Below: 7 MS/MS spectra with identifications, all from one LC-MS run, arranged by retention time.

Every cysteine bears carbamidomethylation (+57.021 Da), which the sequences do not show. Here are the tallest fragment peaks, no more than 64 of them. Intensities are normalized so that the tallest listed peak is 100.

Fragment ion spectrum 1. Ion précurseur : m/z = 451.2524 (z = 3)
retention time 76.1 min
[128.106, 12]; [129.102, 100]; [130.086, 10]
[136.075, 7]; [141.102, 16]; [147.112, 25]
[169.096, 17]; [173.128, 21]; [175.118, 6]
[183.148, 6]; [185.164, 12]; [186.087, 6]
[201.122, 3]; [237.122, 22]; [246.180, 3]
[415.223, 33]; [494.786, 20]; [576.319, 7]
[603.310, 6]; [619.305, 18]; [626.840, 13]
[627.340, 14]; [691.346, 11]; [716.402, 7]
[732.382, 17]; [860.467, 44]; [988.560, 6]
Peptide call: VTYKSEGVEIVK (confidence 0.99)
PTMs: none; Matched intensity: 59%; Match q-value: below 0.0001; Protein's organism: Pseudomonas putida; Precursor neutral mass: 1350.735 Da
Ion assignments: y1-H2O (129.10), y1-NH3 (130.09), Y immonium (136.08), y1 (147.11), a2 (173.13), b2 (201.12), y2 (246.18), y9(2+) (494.79), y10(2+) (576.32), y11(2+) (626.84), y11(2+)+i (627.34), y8 (860.47), y9 (988.56)

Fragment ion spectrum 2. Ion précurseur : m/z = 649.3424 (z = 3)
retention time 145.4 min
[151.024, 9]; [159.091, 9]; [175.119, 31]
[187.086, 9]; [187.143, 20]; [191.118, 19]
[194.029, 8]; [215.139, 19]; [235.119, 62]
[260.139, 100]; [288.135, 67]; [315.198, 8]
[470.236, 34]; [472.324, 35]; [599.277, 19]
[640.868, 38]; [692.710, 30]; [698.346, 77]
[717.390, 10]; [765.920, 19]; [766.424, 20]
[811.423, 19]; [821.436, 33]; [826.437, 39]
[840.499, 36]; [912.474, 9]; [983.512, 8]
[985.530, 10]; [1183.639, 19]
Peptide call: TWQPHITVATIVEHEGK (confidence 0.99)
PTMs: none; Matched intensity: 67%; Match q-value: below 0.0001; Protein's organism: Pseudomonas putida; Precursor neutral mass: 1945.005 Da
Ion assignments: W immonium (159.09), internal-IT-CO (187.14), internal-IT (215.14), internal-PH (235.12), a2 (260.14), b2 (288.14), y4 (470.24), y5 (599.28), y6 (698.35), y13(2+) (717.39), y14(2+) (765.92), y14(2+)+i (766.42), y7 (811.42), y15-NH3(2+) (821.44), y8 (912.47), y9 (983.51), y11 (1183.64)

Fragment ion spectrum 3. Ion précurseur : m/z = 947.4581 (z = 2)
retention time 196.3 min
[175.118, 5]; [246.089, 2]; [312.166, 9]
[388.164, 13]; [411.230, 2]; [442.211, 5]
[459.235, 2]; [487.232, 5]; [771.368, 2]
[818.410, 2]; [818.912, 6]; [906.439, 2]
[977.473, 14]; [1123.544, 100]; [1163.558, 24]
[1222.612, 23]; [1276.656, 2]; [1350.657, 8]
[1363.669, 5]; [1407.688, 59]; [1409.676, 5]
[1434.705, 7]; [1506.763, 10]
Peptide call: GMGAAVGQVPEYVEMVTR (confidence 0.90)
PTMs: none; Matched intensity: 73%; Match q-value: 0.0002; Protein's organism: Pseudomonas putida; Precursor neutral mass: 1892.902 Da
Ion assignments: y1 (175.12), b3 (246.09), b5 (388.16), a6 (459.24), b6 (487.23), b9 (771.37), y9 (1123.54), y10 (1222.61), y11 (1350.66), y12 (1407.69), y13 (1506.76)
Another precursor seems to contribute: DCGEASLWANDVFANAR [z=2] - y8 (906.44), y9 (977.47), y10 (1163.56), y12 (1363.67), y13 (1434.71)

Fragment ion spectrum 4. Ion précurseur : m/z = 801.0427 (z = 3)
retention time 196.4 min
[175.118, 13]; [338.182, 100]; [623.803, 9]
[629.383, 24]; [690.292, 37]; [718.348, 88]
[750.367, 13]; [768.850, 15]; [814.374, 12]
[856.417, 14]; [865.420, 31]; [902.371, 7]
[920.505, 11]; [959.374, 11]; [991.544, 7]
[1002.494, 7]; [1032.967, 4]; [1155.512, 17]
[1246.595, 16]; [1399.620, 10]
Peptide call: [-17.0265]-QFMKGDPDGPVPFHFPAPDYR (confidence 0.90)
PTMs: cyclisation to pyroglutamate on the N-terminus; Matched intensity: 83%; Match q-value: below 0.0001; Protein's organism: Pseudomonas putida; Precursor neutral mass: 2400.106 Da
Ion assignments: y1 (175.12), y2 (338.18), y10(2+) (623.80), b6 (690.29), y6 (718.35), y13(2+) (750.37), b14(2+) (768.85), y15(2+) (856.42), y7 (865.42), b8 (902.37), b11 (1155.51), y10 (1246.60), b13 (1399.62)

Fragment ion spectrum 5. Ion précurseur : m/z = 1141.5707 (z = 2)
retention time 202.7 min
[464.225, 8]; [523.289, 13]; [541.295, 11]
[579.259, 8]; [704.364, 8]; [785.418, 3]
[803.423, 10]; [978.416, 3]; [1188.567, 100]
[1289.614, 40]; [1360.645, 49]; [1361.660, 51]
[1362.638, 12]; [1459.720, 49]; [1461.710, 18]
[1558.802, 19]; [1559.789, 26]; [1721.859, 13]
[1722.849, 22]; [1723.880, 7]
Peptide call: STTGTLYVVATPIGNLDDMSAR (confidence 0.90)
PTMs: none; Matched intensity: 77%; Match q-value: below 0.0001; Protein's organism: Pseudomonas putida; Precursor neutral mass: 2281.127 Da
Ion assignments: y4 (464.23), y5 (579.26), y9 (978.42), y11 (1188.57), y12 (1289.61), y13 (1360.65), y13+i (1361.66), y14 (1459.72), y15 (1558.80), y16 (1721.86), y16+i (1722.85)

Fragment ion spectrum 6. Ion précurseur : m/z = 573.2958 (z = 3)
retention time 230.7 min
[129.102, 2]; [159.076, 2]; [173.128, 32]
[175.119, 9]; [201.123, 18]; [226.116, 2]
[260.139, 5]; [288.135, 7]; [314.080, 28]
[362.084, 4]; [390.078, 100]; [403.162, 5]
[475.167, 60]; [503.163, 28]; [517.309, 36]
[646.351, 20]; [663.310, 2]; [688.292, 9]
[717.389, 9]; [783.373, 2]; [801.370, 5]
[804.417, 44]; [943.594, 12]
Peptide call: TWDLGDIISAEGTLAR (confidence 0.99)
PTMs: none; Matched intensity: 34%; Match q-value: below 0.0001; Protein's organism: Pseudomonas putida; Precursor neutral mass: 1716.866 Da
Ion assignments: y1 (175.12), a2 (260.14), b2 (288.14), b3 (403.16), y5 (517.31), y6 (646.35), b6 (688.29), y7 (717.39), b7-H2O (783.37), b7 (801.37), y8 (804.42)

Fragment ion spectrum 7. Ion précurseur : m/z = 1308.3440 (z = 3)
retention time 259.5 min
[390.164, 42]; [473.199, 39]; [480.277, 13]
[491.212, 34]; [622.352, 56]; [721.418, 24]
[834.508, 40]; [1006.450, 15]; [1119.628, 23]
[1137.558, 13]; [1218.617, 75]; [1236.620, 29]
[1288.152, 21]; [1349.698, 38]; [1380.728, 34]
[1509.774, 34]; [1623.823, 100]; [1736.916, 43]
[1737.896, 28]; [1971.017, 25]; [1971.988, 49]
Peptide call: LVIFFWEETAIPYETISFINENFDAVIVAASFVK (confidence 0.90)
PTMs: none; Matched intensity: 79%; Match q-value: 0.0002; Protein's organism: Pseudomonas putida; Precursor neutral mass: 3922.010 Da
Ion assignments: internal-PYE (390.16), y4 (480.28), internal-PYET (491.21), y6 (622.35), y7 (721.42), y8 (834.51), y11 (1119.63), b10-H2O (1218.62), b10 (1236.62), b11 (1349.70), y13 (1380.73), y14 (1509.77), y15 (1623.82), y16 (1736.92), y18 (1971.02)

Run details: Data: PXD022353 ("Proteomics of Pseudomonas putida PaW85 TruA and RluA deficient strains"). Organism of origin: Pseudomonas putida KT2440. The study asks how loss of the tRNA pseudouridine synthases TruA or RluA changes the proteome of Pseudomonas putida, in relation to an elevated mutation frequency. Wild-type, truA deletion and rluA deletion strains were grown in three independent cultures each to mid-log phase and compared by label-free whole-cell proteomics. Sample conditions: strain: PaW85 (KT2440 isogenic); material: whole cells; genotype: wild type; medium: M9 glucose + casamino acids; time: mid-log phase. For digestion, trypsin was used. Data were collected on LTQ Orbitrap XL.